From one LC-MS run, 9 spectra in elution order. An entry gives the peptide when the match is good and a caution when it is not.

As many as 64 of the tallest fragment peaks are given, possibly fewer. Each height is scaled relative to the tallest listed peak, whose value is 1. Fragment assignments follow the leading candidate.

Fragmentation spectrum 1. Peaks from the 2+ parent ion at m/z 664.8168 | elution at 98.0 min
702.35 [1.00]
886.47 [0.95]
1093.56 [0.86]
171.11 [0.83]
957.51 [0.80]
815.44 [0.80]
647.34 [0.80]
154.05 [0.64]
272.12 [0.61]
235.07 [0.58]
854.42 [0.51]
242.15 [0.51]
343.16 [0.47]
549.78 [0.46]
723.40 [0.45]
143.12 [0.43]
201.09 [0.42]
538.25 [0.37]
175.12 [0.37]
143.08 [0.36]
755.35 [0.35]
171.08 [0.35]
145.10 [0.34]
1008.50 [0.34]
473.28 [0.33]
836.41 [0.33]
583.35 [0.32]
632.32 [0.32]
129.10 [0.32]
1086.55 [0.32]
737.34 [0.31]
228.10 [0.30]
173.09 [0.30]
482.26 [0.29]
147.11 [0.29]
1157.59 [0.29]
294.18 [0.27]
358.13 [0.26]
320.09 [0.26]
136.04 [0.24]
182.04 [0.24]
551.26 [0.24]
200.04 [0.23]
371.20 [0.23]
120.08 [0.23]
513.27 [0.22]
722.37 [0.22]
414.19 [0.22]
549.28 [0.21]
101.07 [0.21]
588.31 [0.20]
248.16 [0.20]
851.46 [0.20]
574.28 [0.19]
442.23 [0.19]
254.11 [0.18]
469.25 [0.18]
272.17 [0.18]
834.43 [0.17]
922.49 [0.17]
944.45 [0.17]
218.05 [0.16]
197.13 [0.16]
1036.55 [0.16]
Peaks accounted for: 1093.56 y12 | 235.07 b2 | 723.40 y7 | 171.08 b2-CH4SO | 632.32 prec-CH4SO 2+ | 129.10 y1-H2O | 228.10 b3-CH4SO | 482.26 y4 | 147.11 y1 | 120.08 immonium F | 101.07 immonium Q | 248.16 y2 | 851.46 y8 | 834.43 y8-NH3 | 922.49 y9 | 1036.55 y11
Putative peptide: SM[+15.9949]GGGAQGALSFTK at M+1
Estimated probability: 0.90
Elemental formula: C55H90N16O20S
Theoretical neutral mass: 1326.6238 Da
Explained intensity: 22%

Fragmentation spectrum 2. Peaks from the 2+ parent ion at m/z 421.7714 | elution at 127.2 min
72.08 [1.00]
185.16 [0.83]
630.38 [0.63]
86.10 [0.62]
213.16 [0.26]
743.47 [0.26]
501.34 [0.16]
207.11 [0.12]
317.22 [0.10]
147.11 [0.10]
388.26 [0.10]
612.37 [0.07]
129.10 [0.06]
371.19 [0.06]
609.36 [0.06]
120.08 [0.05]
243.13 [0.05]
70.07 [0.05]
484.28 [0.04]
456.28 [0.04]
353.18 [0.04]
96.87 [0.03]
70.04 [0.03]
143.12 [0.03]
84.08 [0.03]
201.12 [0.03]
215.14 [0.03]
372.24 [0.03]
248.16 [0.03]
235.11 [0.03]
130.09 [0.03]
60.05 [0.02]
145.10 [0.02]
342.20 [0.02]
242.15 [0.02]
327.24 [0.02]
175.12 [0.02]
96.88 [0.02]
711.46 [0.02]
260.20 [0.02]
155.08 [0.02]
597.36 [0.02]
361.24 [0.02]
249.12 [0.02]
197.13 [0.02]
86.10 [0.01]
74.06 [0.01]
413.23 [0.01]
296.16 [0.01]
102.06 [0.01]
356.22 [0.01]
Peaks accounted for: 72.08 immonium V | 185.16 a2 | 630.38 y6 | 86.10 immonium L/I | 213.16 b2 | 743.47 y7 | 501.34 y5 | 317.22 y3 | 147.11 y1 | 388.26 y4 | 612.37 y6-H2O | 129.10 y1-H2O | 371.19 internal ELAG | 243.13 internal LE | 84.08 immonium K-NH3 | 215.14 internal LE-CO | 372.24 y7 2+ | 130.09 y1-NH3 | 342.20 b3 | 242.15 internal LAG | 260.20 y2 | 102.06 immonium E | 356.22 internal LEL
Putative peptide: VLELAGIK
Estimated probability: 0.99
Elemental formula: C39H71N9O11
Theoretical neutral mass: 841.5273 Da
Explained intensity: 84%

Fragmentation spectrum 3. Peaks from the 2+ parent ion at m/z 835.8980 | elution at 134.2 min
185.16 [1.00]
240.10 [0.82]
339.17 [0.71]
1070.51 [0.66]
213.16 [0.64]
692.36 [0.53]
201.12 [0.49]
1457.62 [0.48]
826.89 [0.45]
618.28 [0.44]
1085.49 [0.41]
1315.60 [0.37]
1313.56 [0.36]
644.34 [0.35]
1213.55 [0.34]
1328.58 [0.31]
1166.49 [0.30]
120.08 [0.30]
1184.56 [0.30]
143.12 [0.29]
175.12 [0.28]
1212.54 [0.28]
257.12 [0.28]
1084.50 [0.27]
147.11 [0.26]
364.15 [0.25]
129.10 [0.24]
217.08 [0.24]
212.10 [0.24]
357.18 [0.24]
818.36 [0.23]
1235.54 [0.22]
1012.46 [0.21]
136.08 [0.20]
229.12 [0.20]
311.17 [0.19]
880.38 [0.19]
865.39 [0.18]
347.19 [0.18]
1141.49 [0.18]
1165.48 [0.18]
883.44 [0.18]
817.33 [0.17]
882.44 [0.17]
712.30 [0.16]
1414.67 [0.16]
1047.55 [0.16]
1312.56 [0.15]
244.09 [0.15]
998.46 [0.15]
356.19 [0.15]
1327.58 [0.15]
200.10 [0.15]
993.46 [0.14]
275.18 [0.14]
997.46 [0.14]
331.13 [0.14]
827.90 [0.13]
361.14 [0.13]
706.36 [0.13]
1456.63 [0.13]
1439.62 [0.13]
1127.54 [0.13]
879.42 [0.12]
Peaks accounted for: none made
Putative peptide: unidentified

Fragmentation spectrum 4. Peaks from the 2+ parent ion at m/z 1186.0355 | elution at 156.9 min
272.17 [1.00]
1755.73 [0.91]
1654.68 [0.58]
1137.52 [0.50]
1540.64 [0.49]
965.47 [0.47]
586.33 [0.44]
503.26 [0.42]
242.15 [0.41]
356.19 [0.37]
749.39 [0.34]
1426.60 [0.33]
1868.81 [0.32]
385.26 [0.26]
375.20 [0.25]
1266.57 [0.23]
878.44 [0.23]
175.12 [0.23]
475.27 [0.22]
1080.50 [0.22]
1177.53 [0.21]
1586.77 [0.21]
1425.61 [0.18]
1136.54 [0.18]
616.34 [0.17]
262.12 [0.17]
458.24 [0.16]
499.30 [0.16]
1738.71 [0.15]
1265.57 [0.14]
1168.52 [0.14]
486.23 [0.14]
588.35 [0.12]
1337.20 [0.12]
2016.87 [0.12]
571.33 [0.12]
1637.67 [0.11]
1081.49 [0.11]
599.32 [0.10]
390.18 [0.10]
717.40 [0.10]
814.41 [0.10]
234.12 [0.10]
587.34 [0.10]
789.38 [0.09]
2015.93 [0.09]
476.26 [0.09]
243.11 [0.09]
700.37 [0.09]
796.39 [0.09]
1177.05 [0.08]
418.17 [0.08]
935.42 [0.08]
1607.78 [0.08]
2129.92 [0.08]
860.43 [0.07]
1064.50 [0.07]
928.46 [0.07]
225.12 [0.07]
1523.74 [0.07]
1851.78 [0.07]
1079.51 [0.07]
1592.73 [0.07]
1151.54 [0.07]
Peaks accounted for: 272.17 y2 | 1755.73 y15 | 1654.68 y14 | 1137.52 y10 | 1540.64 y13 | 965.47 y8 | 586.33 y5 | 503.26 b4 | 242.15 b2 | 356.19 b3 | 749.39 y6 | 1426.60 y12 | 1868.81 y16 | 385.26 y3 | 375.20 internal NFL | 1266.57 y11 | 878.44 y7 | 175.12 y1 | 475.27 a4 | 1080.50 y9 | 1177.53 prec-NH3 2+ | 616.34 b5 | 262.12 internal NF | 499.30 y4 | 1738.71 y15-NH3 | 486.23 b4-NH3 | 588.35 a5 | 599.32 b5-NH3 | 390.18 internal QNF | 717.40 b6 | 814.41 b7-NH3 | 234.12 internal NF-CO | 243.11 internal QN | 700.37 b6-NH3 | 2129.92 y18 | 860.43 y7-H2O | 928.46 b8-NH3 | 225.12 b2-NH3 | 1851.78 y16-NH3
Putative peptide: LQNFLTNNC[+57.0215]EGN[+0.9840]SEYSNLPR
Estimated probability: 0.90
Lower-ranked matches: LQNFLTNN[+0.9840]C[+57.0215]EGNSEYSNLPR [0.05]
Too few site-determining ions to place the modification firmly.
Elemental formula: C99H151N29O37S
Theoretical neutral mass: 2370.0546 Da
Explained intensity: 79%

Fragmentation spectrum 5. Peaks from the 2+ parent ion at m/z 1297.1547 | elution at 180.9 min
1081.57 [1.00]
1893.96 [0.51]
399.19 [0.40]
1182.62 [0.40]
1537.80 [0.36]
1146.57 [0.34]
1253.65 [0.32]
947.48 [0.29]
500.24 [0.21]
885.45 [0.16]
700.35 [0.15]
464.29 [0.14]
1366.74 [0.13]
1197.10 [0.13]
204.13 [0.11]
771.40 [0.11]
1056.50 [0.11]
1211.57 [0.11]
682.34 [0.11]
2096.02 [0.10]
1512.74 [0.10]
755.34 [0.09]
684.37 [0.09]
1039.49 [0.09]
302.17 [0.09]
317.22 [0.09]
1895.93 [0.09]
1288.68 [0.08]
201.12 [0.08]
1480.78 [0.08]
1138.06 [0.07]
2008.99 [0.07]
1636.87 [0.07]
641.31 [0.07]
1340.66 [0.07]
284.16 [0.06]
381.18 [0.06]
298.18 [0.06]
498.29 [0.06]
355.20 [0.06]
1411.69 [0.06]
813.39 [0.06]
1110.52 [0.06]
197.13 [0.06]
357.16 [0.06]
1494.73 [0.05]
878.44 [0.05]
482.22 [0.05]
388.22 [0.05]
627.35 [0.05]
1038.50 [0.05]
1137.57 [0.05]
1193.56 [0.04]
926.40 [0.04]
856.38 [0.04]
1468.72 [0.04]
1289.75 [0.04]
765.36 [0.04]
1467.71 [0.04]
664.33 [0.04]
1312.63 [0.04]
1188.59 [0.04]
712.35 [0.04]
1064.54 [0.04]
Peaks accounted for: none made
Putative peptide: no peptide assigned

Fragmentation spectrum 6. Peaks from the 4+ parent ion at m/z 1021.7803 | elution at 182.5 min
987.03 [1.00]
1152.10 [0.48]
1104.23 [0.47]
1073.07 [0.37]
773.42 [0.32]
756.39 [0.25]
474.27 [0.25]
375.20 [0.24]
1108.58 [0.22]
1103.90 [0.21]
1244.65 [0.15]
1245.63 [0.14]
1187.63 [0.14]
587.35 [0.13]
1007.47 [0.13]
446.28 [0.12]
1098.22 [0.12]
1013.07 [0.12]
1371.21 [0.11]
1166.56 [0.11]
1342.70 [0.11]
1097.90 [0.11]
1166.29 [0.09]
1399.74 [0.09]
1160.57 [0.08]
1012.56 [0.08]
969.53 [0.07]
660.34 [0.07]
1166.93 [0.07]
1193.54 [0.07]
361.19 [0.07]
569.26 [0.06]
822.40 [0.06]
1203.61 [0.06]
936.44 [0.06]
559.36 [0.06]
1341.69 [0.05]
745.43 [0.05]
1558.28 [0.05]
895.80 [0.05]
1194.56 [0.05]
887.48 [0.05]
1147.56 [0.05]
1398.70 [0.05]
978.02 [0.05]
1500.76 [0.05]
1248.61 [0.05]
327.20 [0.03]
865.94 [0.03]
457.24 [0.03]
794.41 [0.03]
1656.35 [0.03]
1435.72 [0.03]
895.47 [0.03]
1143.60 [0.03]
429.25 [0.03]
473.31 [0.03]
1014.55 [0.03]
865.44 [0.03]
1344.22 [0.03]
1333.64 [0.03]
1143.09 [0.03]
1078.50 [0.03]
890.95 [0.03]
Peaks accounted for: 773.42 b7 | 756.39 b7-NH3 | 474.27 b4 | 375.20 b3 | 1245.63 y23 2+ | 587.35 b5 | 969.53 b9 | 361.19 internal FNV | 569.26 internal PVDEQ | 559.36 a5 | 1341.69 b12 | 745.43 a7 | 1558.28 y29 2+ | 1147.56 y32 3+ | 1398.70 b13 | 1500.76 y28 2+ | 327.20 internal NVL | 457.24 b4-NH3 | 1656.35 y31 2+ | 473.31 y4 | 1014.55 y18-H2O 2+
Putative peptide: IFNVLGEPVDEQGPVNASATAPIH[+15.9949]RDAPNLTELETKPK
Estimated probability: 0.15
Lower-ranked matches: IFNVLGEPVDEQGPVNASATAP[+15.9949]IHRDAPNLTELETKPK [0.05]; IFNVLGEPVDEQGPVNASATAPIHRDAP[+15.9949]NLTELETKPK [0.05]
Too few site-determining ions to place the modification firmly.

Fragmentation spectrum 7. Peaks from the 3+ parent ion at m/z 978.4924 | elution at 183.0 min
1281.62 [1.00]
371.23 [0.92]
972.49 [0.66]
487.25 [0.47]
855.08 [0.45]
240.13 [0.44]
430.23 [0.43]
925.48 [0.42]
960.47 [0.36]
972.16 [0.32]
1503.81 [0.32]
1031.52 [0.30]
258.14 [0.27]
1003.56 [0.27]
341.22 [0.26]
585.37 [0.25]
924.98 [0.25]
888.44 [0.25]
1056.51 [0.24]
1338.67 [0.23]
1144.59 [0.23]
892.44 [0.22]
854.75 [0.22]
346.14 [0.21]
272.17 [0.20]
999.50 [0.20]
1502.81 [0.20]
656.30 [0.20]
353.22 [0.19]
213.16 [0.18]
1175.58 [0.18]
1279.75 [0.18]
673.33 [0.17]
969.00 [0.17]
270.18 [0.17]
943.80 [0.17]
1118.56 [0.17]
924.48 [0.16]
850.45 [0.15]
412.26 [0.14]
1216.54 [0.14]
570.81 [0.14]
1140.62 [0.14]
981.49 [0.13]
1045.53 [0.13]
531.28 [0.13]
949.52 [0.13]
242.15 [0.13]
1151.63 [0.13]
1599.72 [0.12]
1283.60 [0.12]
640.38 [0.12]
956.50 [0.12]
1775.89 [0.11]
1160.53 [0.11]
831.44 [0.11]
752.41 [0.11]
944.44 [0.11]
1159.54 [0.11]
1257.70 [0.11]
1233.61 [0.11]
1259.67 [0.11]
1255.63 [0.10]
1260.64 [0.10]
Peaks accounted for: 1281.62 b22 2+ | 371.23 b3 | 972.49 b8 | 855.08 y22 3+ isotope | 240.13 b2-H2O | 972.16 prec-H2O 3+ | 258.14 b2 | 1003.56 y9 | 585.37 y5 | 1056.51 b9-NH3 | 892.44 y23 3+ | 854.75 y22 3+ | 272.17 y2 | 353.22 b3-H2O | 1175.58 y20 2+ | 1118.56 y19 2+ | 1216.54 b21-NH3 2+ | 570.81 y10 2+ | 1140.62 y10 | 1255.63 y11
Putative peptide: EKLPDNFQTAEYLQDHGFVDTIVPR at M+1
Estimated probability: 0.90
Elemental formula: C132H198N34O42
Theoretical neutral mass: 2931.4403 Da
Explained intensity: 44%

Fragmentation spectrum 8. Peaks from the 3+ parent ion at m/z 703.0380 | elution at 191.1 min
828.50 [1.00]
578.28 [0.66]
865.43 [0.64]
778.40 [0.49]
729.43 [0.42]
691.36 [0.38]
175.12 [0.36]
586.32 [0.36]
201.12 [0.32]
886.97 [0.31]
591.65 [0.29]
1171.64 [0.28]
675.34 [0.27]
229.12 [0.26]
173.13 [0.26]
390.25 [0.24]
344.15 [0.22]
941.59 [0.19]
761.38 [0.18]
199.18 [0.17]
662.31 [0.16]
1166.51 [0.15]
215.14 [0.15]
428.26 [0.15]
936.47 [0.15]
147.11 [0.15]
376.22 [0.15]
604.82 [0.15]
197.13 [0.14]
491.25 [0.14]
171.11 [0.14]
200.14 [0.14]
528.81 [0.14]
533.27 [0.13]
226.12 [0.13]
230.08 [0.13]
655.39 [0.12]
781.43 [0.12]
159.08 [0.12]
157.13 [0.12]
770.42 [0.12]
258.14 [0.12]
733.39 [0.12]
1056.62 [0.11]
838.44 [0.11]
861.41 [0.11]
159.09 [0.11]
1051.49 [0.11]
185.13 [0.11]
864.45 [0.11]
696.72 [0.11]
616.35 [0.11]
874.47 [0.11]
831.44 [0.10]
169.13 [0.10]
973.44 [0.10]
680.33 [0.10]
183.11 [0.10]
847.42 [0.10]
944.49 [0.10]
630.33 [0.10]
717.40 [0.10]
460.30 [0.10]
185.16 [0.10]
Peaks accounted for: 828.50 b7 | 578.28 y5 | 865.43 y8 | 778.40 y7 | 729.43 b6 | 691.36 y6 | 586.32 b10 2+ | 201.12 internal SL | 1171.64 b10 | 229.12 internal ID | 173.13 internal SL-CO | 390.25 b3 | 344.15 internal IDD | 941.59 b8 | 1166.51 y11 | 936.47 y9 | 147.11 y1 | 376.22 y3 | 491.25 y4 | 528.81 b9 2+ | 159.08 internal AS | 258.14 y2-NH3 | 1056.62 b9 | 1051.49 y10 | 616.35 b5 | 183.11 internal SL-H2O | 847.42 y8-H2O
Putative peptide: [+26.0157]-LLHPELVIDDASSLSDTQK
Estimated probability: 0.65

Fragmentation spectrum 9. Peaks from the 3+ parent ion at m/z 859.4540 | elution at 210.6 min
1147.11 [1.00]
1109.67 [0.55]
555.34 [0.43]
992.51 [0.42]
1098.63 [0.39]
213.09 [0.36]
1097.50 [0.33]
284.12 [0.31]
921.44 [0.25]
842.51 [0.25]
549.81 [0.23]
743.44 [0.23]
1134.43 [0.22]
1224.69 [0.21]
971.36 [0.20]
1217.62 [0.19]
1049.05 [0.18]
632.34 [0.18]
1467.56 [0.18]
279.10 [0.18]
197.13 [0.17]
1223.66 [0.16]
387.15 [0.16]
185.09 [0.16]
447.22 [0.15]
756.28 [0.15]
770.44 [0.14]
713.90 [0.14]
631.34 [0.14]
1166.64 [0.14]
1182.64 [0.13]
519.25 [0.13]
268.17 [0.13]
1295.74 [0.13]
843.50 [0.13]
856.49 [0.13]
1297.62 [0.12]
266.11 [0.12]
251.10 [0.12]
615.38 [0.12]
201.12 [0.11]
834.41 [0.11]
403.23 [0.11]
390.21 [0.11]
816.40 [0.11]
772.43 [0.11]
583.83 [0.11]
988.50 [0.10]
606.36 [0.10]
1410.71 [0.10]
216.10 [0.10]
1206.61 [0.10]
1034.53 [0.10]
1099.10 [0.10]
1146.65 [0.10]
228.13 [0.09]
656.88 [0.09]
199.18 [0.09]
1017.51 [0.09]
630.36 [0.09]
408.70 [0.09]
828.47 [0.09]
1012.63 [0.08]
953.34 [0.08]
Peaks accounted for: 1147.11 y20 2+ | 992.51 y17 2+ | 213.09 b2 | 284.12 b3 | 921.44 y8 | 1049.05 y18 2+ | 632.34 y6 | 185.09 a2 | 1182.64 y21 2+ | 519.25 y5 | 268.17 internal APV | 266.11 b3-H2O | 834.41 y7 | 390.21 y4 | 816.40 y7-H2O | 216.10 internal ASG | 1034.53 y9 | 1017.51 y9-NH3 | 408.70 y7-H2O 2+
Putative peptide: DPAPVLPLREEPDLLSW[+15.9949]LEASGR
Estimated probability: 0.40

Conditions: Conditions of this sample: organism: Synechococcus; treatment: cyanophage infection. Digestion: trypsin. Peptides were fragmented with HCD and the spectra were recorded on Q Exactive.